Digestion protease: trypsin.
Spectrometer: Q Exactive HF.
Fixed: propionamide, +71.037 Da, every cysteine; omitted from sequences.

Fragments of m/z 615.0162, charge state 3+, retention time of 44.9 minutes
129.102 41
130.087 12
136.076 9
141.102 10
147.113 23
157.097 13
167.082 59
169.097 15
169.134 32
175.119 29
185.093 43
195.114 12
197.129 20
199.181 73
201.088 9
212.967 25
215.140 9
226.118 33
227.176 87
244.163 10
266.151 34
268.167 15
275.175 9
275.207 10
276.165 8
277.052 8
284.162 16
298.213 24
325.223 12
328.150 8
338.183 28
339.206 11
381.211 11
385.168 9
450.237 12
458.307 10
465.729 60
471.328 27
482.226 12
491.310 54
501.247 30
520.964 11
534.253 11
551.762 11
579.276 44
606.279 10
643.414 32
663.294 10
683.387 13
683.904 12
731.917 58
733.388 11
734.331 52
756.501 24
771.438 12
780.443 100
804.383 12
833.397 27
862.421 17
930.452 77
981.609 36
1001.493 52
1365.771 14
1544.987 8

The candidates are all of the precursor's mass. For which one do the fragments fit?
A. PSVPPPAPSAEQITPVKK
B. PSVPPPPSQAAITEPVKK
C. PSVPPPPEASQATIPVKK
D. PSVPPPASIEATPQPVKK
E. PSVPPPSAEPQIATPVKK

E, sequence PSVPPPSAEPQIATPVKK. Matched b and y ions per candidate: 10 for A, 10 for B, 11 for C, 11 for D and 16 for E.

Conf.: 0.99
Annotated peaks:
* 780.443 = y15++
* 167.082 = b2-H2O+
* 731.917 = y14++
* 491.310 = y9++
* 579.276 = internal PPPSAE
* 185.093 = b2+
* 129.102 = y1-H2O+
* 981.609 = y9+
* 266.151 = b3-H2O+
* 643.414 = y6+
* 471.328 = y4+
* 756.501 = y7+
* 147.113 = y1+
* 862.421 = b9+
* 284.162 = b3+
* 1365.771 = y13+
* 157.097 = a2+
* 683.387 = y13++
* 130.087 = y1-NH3+
* 325.223 = internal PVK
* 771.438 = y15-H2O++
* 450.237 = internal PPPSA
* 482.226 = internal PPSAE
* 733.388 = b8+
* 381.211 = b4+
* 275.207 = y2+